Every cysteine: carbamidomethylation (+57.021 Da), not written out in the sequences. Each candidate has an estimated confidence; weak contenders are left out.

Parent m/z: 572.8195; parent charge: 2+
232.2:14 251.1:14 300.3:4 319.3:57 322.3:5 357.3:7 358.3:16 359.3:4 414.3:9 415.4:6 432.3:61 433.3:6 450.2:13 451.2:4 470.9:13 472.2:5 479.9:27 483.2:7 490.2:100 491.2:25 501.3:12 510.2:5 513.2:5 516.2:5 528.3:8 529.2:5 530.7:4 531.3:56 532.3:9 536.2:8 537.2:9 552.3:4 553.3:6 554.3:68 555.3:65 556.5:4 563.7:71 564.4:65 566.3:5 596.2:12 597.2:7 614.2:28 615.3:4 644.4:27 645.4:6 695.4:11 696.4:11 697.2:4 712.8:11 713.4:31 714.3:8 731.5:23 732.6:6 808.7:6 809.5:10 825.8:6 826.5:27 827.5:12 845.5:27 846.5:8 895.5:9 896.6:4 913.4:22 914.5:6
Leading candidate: ADINSLVLSGR, probability 99%
Elemental formula: C48H85N15O17
Mass error: -0.3 ppm
Share of listed intensity explained: 52%
Protein match: Single-stranded DNA-binding protein (ssb, O51141)
Location: 2-12
Neutral mass: 1143.624 Da
Peak labels:
| m/z | ion |
|---|---|
| 563.7 | precursor-H2O++ |
| 432.3 | y4 |
| 319.3 | y3 |
| 531.3 | y5 |
| 713.4 | b7 |
| 614.2 | b6 |
| 479.9 | y9++ |
| 826.5 | b8 |
| 845.5 | y8 |
| 644.4 | y6 |
| 731.5 | y7 |
| 913.4 | b9 |
| 232.2 | y2 |
| 470.9 | y9-H2O++ |
| 501.3 | b5 |
| 695.4 | b7-H2O |
| 809.5 | b8-NH3 |
| 532.3 | y5 isotope |
| 895.5 | b9-H2O |
| 714.3 | b7 isotope |
| 846.5 | y8 isotope |
| 483.2 | b5-H2O |
| 732.6 | y7 isotope |
| 433.3 | y4 isotope |
| 645.4 | y6 isotope |
| 914.5 | b9 isotope |
| 300.3 | b3 |
| 615.3 | b6 isotope |

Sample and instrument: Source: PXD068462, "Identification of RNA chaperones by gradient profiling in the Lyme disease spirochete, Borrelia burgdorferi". In terms of species, the sample is from Borreliella burgdorferi. Recorded for this sample: run type: fraction series; strain: B31-5A4; material: cell lysate; medium: BSK-II medium; extract: glycerol gradient 10-40% fraction; fraction: fraction 5. The protein sample was treated with trypsin for digestion. The mass spectrometer used was LTQ Orbitrap Velos, with CID as the fragmentation method. Fragment m/z values are accurate only to about 0.5.